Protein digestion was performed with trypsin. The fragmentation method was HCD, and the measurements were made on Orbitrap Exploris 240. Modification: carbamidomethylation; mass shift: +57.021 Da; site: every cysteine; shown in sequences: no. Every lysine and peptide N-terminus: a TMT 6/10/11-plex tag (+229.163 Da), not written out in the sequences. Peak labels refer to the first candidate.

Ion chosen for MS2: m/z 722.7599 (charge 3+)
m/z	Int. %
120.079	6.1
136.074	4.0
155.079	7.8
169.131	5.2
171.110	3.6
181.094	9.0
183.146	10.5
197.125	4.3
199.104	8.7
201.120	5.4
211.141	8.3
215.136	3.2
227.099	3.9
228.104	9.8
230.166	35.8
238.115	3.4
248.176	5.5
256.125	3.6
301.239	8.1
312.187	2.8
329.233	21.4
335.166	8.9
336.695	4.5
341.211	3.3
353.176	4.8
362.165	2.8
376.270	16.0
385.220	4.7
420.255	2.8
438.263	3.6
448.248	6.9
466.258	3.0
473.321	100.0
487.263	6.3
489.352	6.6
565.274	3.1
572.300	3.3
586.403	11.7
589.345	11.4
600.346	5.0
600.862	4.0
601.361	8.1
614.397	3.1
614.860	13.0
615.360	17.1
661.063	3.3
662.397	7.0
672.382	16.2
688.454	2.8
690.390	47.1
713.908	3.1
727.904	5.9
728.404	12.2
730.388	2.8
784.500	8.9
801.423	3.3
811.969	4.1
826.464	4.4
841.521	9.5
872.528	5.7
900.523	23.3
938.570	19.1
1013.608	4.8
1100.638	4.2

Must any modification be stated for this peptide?
Nope.

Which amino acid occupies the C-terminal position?
Lysine, i.e. K.

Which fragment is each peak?
136.074 = imm(Y) | 155.079 = int. PG | 171.110 = int. TP-CO | 181.094 = int. TP-H2O | 183.146 = int. PL-CO | 197.125 = int. TL-H2O | 199.104 = int. TP | 201.120 = int. LS | 211.141 = int. PL | 215.136 = int. TL | 230.166 = whole tag | 238.115 = int. GPT-H2O | 256.125 = int. GPT | 301.239 = a1 | 312.187 = int. TPL | 329.233 = b1 | 353.176 = int. PGPT | 362.165 = int. PYT | 376.270 = y1 | 466.258 = int. PGPTL | 473.321 = y2 | 572.300 = int. PYTPL | 586.403 = y3 | 589.345 = b3 | 662.397 = a4 | 672.382 = b4-H2O | 690.390 = b4 | 784.500 = y5 | 841.521 = y6 | 872.528 = a6 | 900.523 = b6 | 938.570 = y7 | 1013.608 = b7 | 1100.638 = b8

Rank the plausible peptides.
  VPYTPLLSQPGPTLPK (99%)

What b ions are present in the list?
b1, b3, b4, b6, b7 and b8.

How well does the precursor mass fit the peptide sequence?
-13.2 ppm, based on a calculated m/z of 722.7695.

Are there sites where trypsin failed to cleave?
No missed sites.